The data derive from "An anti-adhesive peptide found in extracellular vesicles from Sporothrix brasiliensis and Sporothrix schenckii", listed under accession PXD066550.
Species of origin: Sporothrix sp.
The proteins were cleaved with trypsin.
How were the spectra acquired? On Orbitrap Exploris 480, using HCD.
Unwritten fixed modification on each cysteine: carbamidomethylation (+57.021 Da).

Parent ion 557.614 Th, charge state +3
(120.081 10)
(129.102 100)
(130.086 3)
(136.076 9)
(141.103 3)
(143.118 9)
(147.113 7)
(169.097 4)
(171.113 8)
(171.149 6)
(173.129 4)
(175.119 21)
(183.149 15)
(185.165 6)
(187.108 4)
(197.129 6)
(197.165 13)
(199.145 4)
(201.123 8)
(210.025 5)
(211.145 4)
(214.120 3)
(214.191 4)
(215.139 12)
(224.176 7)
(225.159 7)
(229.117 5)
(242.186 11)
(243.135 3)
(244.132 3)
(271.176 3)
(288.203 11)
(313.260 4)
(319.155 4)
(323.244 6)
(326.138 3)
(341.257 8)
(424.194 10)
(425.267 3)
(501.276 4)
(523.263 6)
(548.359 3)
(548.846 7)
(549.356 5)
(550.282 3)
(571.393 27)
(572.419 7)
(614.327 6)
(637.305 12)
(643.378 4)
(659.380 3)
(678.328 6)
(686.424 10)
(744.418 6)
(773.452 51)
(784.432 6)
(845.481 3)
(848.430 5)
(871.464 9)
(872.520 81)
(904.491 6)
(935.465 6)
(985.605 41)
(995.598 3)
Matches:
* HSAQVNVSGIQM(ox)DLR | high, 90%
Modified residues: oxidation on M12; Monoisotopic mass: 1669.8206 Da; Matched intensity: 15%; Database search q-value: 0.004; Source protein: Bactericidal permeability-increasing protein (SEUCBS140593_001785, A0ABP0B0Z7); Protein positions: 533-547; Residues the ladder does not order: H1-Q4, G9-I10, Q11-D13
Marked peaks:
ion	m/z
y1	175.119
y2-NH3	271.176
y2	288.203
b6++	319.155
b4	424.194
b5	523.263
y5-CH4SO	614.327
b6	637.305
y5	678.328
y7-CH4SO	784.432
y7	848.430
y8-CH4SO	871.464
y8	935.465
Looks chimeric with: KLVSDGLIIR [z=2] - b2 242.186, b3 341.257, y5 571.393, y6 686.424, y7 773.452, y8 872.520, y9 985.605